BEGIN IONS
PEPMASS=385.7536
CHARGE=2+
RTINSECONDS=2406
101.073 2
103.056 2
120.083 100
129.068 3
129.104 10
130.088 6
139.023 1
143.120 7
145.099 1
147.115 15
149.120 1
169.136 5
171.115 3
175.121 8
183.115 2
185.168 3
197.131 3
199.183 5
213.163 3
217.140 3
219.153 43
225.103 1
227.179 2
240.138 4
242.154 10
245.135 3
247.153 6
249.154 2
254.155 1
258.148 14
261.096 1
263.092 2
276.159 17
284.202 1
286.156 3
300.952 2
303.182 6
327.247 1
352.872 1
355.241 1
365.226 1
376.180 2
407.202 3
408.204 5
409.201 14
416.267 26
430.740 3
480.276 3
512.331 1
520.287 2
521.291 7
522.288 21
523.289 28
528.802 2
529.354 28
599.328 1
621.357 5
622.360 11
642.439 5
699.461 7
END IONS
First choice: AGLLLQR, probability 50%; alternatively AGLILQR, probability 50%
Neutral mass: 769.493 Da
Annotated peaks for the leading candidate: 175.12 -> y1 | 303.18 -> y2 | 416.27 -> y3 | 529.35 -> y4 | 642.44 -> y5 | 699.46 -> y6 | 129.07 -> b2 | 242.15 -> b3 | 355.24 -> b4 | 286.16 -> y2-NH3 | 512.33 -> y4-NH3 | 101.07 -> a2 | 327.25 -> a4 | 284.20 -> int GLL

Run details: Sample conditions: material: bacterial cells; medium: meat simulation medium; time: exponential growth phase. Protein cleavage by trypsin. Acquired on Q Exactive HF-X with HCD.